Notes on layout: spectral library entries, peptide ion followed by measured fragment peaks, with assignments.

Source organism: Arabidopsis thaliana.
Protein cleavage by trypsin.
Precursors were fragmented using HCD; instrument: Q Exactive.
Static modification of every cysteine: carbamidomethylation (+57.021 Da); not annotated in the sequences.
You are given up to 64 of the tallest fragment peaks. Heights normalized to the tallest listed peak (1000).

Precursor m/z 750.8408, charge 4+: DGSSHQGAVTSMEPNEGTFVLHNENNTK
[
212.103 | 47 [int PN]
219.080 | 41 [int SM]
226.242 | 174
226.258 | 79
261.090 | 70 [int ME]
341.146 | 49 [int EPN]
348.122 | 40 [int SME]
406.188 | 31
420.186 | 54 [b9^2+]
449.170 | 27 [int TSME]
461.705 | 78 [b10-H2O^2+]
470.709 | 102 [b10^2+]
484.177 | 33 [b5]
487.702 | 28
496.215 | 104
500.264 | 27
505.220 | 169 [b11-H2O^2+]
514.226 | 69 [b11^2+]
566.273 | 57
570.741 | 39 [b12-H2O^2+]
571.945 | 465 [y15^3+]
612.239 | 53 [b6]
635.262 | 32 [b13-H2O^2+]
644.267 | 73 [b13^2+]
682.963 | 39
687.344 | 68 [y12^2+]
687.844 | 72 [y12^2+ isotope]
711.971 | 61
715.672 | 27
717.974 | 134
718.310 | 201
719.332 | 79 [y6]
721.330 | 30 [y19^3+]
740.296 | 215 [b8]
741.835 | 28
742.339 | 67
808.889 | 86 [y14^2+]
839.364 | 290 [b9]
848.412 | 66 [y15-H2O^2+]
848.905 | 106 [y15-NH3^2+]
851.882 | 30
856.389 | 115 [y7]
857.413 | 1000 [y15^2+]
912.927 | 130 [y16-H2O^2+]
921.937 | 126 [y16^2+]
922.430 | 168 [y16^2+ isotope]
923.411 | 39
925.398 | 27
925.900 | 35
940.413 | 98 [b10]
969.475 | 104 [y8]
982.417 | 50
987.453 | 110 [y17^2+]
991.423 | 31
1009.434 | 136 [b11-H2O]
1027.444 | 115 [b11]
1030.969 | 104 [y18^2+]
1068.546 | 44 [y9]
1081.491 | 48 [y19^2+]
1140.473 | 32 [b12-H2O]
1158.489 | 48 [b12]
1215.618 | 27 [y10]
1287.526 | 133 [b13]
2939.833 | 32
]
Confidence: confident, 99%

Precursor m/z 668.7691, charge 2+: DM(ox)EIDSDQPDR
[
147.113 | 39
152.057 | 128
171.076 | 34
175.119 | 62 [y1]
182.045 | 159
199.071 | 58 [b2-CH4SO]
226.243 | 246
226.259 | 75
246.042 | 44
251.066 | 23
263.054 | 22
263.070 | 252 [b2]
306.156 | 77
328.113 | 34 [b3-CH4SO]
338.658 | 18
373.207 | 45
374.100 | 36 [b3-H2O]
387.199 | 136 [y3]
392.112 | 253 [b3]
452.251 | 28
470.261 | 234
477.203 | 29 [a4]
505.196 | 62 [b4]
515.256 | 101 [y4]
526.258 | 32
534.000 | 18
534.759 | 34
535.263 | 163
540.257 | 23
561.755 | 20
567.278 | 26
567.777 | 27
574.748 | 22
575.246 | 58
584.795 | 26
586.806 | 42
587.309 | 162
589.788 | 22
590.268 | 29
604.281 | 28
610.304 | 30
618.806 | 92
619.307 | 1000
635.795 | 20
636.298 | 36
636.772 | 36 [p-CH4SO^2+]
642.956 | 21
643.792 | 23
646.329 | 35
659.781 | 19
660.291 | 22
703.352 | 25
717.310 | 100 [y6]
767.261 | 30
767.346 | 37
768.353 | 82
769.346 | 25
832.342 | 416 [y7]
865.327 | 39
866.331 | 75
914.740 | 19
932.458 | 95
945.429 | 180 [y8]
1074.470 | 232 [y9]
]
Confidence: confident, 99%